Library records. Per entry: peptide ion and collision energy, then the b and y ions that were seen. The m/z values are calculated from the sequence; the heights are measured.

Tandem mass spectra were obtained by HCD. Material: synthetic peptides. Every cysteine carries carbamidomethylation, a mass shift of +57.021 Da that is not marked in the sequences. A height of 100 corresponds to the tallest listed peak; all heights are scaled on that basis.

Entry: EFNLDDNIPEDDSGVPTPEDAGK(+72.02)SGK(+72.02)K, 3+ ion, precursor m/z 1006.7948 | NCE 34
147.113/29 "y1"
277.118/9 "b2"
391.161/20 "b3"
404.250/6 "y3"
491.282/20 "y4"
580.793/62 "y10^2"
679.844/16 "y12^2"
691.398/15 "y5"
734.299/7 "b6"
748.420/23 "y6"
819.457/32 "y7"
934.484/32 "y8"
961.426/25 "b8"
1063.527/16 "y9"
1160.579/72 "y10"
1358.680/100 "y12"

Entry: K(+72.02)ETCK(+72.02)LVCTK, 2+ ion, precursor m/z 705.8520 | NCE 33
147.113/42 "y1"
248.160/66 "y2"
330.166/100 "b2"
408.191/10 "y3"
431.214/88 "b3"

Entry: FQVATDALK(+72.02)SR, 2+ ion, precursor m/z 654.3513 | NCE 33
175.119/11 "y1"
262.151/6 "y2"
276.134/86 "b2"
375.203/19 "b3"
431.735/1 "y7^2"
446.240/2 "b4"
462.267/8 "y3"
575.351/7 "y4"
646.388/33 "y5"
761.415/21 "y6"
862.463/42 "y7"
933.500/86 "y8"
1032.568/100 "y9"
1046.552/2 "b9"
1160.627/1 "y10"

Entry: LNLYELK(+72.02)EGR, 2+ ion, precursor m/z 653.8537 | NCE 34
175.119/30 "y1"
228.134/100 "b2"
232.140/27 "y2"
341.218/17 "b3"
361.183/14 "y3"
561.299/25 "y4"
674.383/48 "y5"
803.426/79 "y6"
966.489/98 "y7"
1079.573/50 "y8"
1193.616/15 "y9"

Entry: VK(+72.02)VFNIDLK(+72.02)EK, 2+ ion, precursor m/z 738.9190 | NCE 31
147.113/20 "y1"
300.192/100 "b2"
399.260/37 "b3"
409.237/2 "y6^2"
476.271/35 "y3"
546.329/5 "b4"
589.327/3 "y9^2"
589.356/15 "y4"
601.345/3 "b9^2"
704.383/17 "y5"
817.467/13 "y6"
931.509/19 "y7"
1078.578/57 "y8"
1177.646/74 "y9"
1377.762/9 "y10"

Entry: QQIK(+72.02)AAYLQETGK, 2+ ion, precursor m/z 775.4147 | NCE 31
147.113/21 "y1"
204.134/25 "y2"
257.124/62 "b2"
305.182/45 "y3"
338.187/7 "y6^2"
370.208/38 "b3"
434.225/28 "y4"
490.756/3 "y9^2"
562.283/34 "y5"
570.325/6 "b4"
590.814/7 "y10^2"
641.362/1 "b5"
647.356/4 "y11^2"
675.367/29 "y6"
712.399/1 "b6"
838.430/45 "y7"
875.462/5 "b7"
909.468/88 "y8"
980.505/100 "y9"
1180.621/55 "y10"
1293.705/35 "y11"
1421.763/1 "y12"

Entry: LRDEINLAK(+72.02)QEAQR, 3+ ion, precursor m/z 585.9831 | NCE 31
175.119/47 "y1"
252.132/5 "y4^2"
257.635/3 "b4^2"
303.178/8 "y2"
314.177/10 "b5^2"
371.198/30 "b6^2"
374.215/33 "y3"
416.220/13 "y6^2"
427.740/12 "b7^2"
451.738/3 "y7^2"
463.259/12 "b8^2"
503.257/42 "y4"
514.262/29 "b4"
627.346/18 "b5"
631.316/86 "y5"
727.386/3 "b12^2"
741.389/81 "b6"
831.432/100 "y6"
854.473/22 "b7"
902.469/34 "y7"
925.510/37 "b8"
1015.553/4 "y8"
1125.626/9 "b9"
1253.685/1 "b10"

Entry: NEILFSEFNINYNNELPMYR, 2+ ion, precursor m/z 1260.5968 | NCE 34
175.119/64 "y1"
244.093/80 "b2"
338.182/25 "y2"
357.177/100 "b3"
470.261/17 "b4"
566.276/83 "y4"
679.360/28 "y5"
922.445/13 "y7"
1313.594/47 "y10"
1426.678/19 "y11"
1540.721/32 "y12"
1687.790/24 "y13"
1903.864/23 "y15"

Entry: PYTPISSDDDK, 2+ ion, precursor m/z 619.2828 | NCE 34
147.113/9 "y1"
261.123/64 "b2"
262.140/19 "y2"
362.171/29 "b3"
377.167/9 "y3"
438.701/9 "y8^2"
489.225/3 "y9^2"
492.194/6 "y4"
579.226/16 "y5"
666.258/50 "y6"
779.342/18 "y7"
876.395/100 "y8"
977.442/38 "y9"
1140.505/15 "y10"

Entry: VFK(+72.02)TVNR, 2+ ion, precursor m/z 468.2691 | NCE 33
175.119/23 "y1"
247.144/7 "b2"
289.162/8 "y2"
345.201/8 "y5^2"
388.230/14 "y3"
418.735/9 "y6^2"
447.260/5 "b3"
489.278/90 "y4"
548.308/25 "b4"
689.394/100 "y5"
836.462/38 "y6"